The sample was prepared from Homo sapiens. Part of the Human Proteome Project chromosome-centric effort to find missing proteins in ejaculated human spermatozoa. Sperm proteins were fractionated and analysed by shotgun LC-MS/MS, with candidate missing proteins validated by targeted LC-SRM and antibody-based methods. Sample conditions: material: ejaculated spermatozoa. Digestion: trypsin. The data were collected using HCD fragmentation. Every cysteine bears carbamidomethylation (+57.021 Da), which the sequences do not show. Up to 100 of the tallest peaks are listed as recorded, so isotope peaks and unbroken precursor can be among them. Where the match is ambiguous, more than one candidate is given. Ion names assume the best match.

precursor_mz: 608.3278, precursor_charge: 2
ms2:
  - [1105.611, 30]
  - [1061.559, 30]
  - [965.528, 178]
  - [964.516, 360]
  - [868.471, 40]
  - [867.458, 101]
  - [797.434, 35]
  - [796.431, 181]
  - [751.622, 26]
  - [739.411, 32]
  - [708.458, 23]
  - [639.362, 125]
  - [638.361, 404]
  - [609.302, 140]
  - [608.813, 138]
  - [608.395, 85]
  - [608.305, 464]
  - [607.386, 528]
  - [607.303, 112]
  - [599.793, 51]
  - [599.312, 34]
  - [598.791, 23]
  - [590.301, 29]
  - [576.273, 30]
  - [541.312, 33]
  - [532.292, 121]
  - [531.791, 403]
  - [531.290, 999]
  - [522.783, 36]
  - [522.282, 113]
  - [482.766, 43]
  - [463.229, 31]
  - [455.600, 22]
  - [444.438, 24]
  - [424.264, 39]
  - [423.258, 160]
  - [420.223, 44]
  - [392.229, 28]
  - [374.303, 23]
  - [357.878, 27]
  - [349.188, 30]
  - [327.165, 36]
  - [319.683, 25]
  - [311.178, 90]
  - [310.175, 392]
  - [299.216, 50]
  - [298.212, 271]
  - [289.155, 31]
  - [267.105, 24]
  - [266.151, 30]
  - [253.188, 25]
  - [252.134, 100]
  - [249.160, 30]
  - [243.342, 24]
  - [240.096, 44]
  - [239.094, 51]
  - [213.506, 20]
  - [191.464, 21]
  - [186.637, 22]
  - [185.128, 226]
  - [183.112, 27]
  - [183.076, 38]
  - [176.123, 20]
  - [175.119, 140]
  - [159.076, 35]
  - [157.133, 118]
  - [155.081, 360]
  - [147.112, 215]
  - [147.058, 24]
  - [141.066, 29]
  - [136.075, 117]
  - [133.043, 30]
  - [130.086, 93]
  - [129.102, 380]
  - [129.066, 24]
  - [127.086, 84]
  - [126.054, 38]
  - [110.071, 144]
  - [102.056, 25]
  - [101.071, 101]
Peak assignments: 175.119 (y1 +R); 541.312 (y5); 638.361 (y6 +P); 319.683 (y6^2); 739.411 (y7 +T); 796.431 (y8 +G); 867.458 (y9 +A); 964.516 (y10 +P); 482.766 (y10^2); 1061.559 (y11 +P); 531.290 (y11^2); 155.081 (b2 +PG); 252.134 (b3 +P); 349.188 (b4 +P); 420.223 (b5 +A); 522.282 (y11-H2O^2); 127.086 (a2); 392.229 (a5); 599.312 (precursor-H2O^2); 101.071 (internal-AG-CO); 129.066 (internal-AG); 141.066 (internal-GT-H2O); 159.076 (internal-GT); 266.151 (internal-PPA); 327.165 (internal-PAGT); 176.123 (y1 iso1); 522.783 (y11-H2O^2 iso1); 531.791 (y11^2 iso1); 532.292 (y11^2 iso2); 639.362 (y6 iso1); 797.434 (y8 iso1); 965.528 (y10 iso1)
Interpretation: PGPPAGTPPPTAR
Confidence: 99%
Close rivals: none
Mods: none
Elemental formula: C54H86N16O16
Theoretical neutral mass: 1214.6408 Da
Error: +0.2 ppm
Protein match: Motile sperm domain-containing protein 3 (MOSPD3, O75425)
Position in protein: 154-166
Species: Homo sapiens
Neutral mass: 1214.641 Da
Residues the ladder does not order: P1-G2, P9-A12